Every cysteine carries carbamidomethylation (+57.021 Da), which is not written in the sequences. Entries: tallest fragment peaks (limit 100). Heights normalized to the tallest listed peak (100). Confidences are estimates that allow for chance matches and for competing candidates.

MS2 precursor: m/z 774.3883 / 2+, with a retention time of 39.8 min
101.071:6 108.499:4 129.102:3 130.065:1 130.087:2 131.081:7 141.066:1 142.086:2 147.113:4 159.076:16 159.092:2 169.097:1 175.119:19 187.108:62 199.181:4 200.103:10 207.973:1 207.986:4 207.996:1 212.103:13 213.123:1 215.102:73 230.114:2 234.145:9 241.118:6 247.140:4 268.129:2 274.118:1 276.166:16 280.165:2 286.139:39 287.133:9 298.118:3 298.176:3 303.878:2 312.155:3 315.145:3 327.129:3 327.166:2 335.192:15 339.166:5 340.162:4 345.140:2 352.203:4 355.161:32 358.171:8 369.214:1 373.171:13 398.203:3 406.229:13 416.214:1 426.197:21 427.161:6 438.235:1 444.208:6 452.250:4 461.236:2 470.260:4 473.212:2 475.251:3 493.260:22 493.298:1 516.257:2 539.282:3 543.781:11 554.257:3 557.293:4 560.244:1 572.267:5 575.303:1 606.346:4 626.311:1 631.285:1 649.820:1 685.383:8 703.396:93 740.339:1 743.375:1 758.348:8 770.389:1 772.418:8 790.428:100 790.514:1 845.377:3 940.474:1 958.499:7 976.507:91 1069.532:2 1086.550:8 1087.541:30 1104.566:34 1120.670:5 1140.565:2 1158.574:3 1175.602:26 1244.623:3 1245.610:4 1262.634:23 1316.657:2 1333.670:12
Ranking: {"DVASAQWSPLSATSK": 0.99}
Elemental formula: C67H106N18O24; Error: -0.4 ppm; Backbone bonds with an ion: 13 of 14; Protein: Titin (TTN, Q8WZ42); Residues: 18277-18291
Annotated peaks: y1 (147.113); y2 (234.145); y3 (335.192); y4 (406.229); y5 (493.260); y6 (606.346); y7 (703.396); y7^2 (352.203); y8 (790.428); y9 (976.507); y10 (1104.566); y11 (1175.602); y12 (1262.634); y13 (1333.670); b2 (215.102); b3 (286.139); b4 (373.171); b5 (444.208); b6 (572.267); b7 (758.348); b8 (845.377); y1-H2O (129.102); y1-NH3 (130.087); y5-H2O (475.251); y7-H2O (685.383); y8-H2O (772.418); y9-H2O (958.499); y10-H2O (1086.550); y10-NH3 (1087.541); y10-H2O^2 (543.781); y11-NH3 (1158.574); y12-H2O (1244.623); y12-NH3 (1245.610); y13-NH3 (1316.657); b3-H2O (268.129); b4-H2O (355.161); b5-H2O (426.197); b6-H2O (554.257); b7-H2O (740.339); a2 (187.108); a5 (416.214); internal-AS-CO (131.081); internal-AS-H2O (141.066); internal-AS (159.076); internal-AQ (200.103); internal-ASA-H2O (212.103); internal-ASA (230.114); internal-WS (274.118); internal-SPL-H2O (280.165); internal-SAQ (287.133); internal-SPL (298.176); internal-QW (315.145); internal-ASAQ (358.171); internal-PLSA (369.214); internal-PLSAT (470.260); internal-SAQW (473.212); internal-PLSATS (557.293); imm(Q) (101.071); imm(W) (159.092)

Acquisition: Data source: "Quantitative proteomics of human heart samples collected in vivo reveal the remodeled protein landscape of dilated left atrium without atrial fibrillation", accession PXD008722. Organism(s): Homo sapiens. Experimental condition: material: right atrium biopsy; clinical group: mitral valve regurgitation; fraction: 6. Protein digestion was performed with trypsin. Instrument = Q Exactive; fragmentation = HCD.